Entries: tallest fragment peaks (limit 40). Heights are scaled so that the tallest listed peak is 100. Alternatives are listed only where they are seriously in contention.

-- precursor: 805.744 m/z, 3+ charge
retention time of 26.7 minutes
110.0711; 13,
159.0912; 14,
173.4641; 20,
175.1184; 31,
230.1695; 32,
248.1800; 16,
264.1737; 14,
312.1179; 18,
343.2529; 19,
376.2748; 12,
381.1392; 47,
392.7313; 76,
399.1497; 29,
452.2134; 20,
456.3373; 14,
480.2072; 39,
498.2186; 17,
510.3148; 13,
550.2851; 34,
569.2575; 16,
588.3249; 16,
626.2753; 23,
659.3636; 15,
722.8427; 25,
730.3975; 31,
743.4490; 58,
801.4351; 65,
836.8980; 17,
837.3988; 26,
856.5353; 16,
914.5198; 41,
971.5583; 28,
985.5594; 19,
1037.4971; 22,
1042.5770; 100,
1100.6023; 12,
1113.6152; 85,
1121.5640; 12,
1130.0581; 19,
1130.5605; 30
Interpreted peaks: {"y6++": 392.7313, "b5": 743.4490, "y9++": 550.2851, "whole tag": 230.1695, "y1": 175.1184, "b7": 971.5583, "y14++ M+1": 837.3988, "y12++": 722.8427, "b1": 343.2529, "y14++": 836.8980, "b6": 856.5353, "b2": 456.3373, "y4++": 264.1737, "imm. W": 159.0912, "y4-NH3": 510.3148, "b8": 1100.6023}
Peptide: (+229.16)-LLTADIDETDEADWAPVRR (highly likely, 90%)
Elemental formula: C102[13C]4H168N27[15N]O36; Protein match: Nucleotide exchange factor SIL1 (CTHT_0009150, G0S087); Species: Chaetomium thermophilum; Residues the ladder does not order: T3-D5, T9-D10, E11-D13, W14-A15, P16-R18

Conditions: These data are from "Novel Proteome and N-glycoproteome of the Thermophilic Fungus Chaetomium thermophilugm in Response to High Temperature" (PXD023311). Source organism: Thermochaetoides thermophila. Recorded for this sample: strain: CGMCC 3.17990; material: mycelium; medium: CCM medium; time: 3 days growth; temperature: 30, 50 and 55 °C mixed in one TMT set; fraction: 5. Protease for the digest: trypsin. Note that the data were acquired on Q Exactive Plus with HCD fragmentation.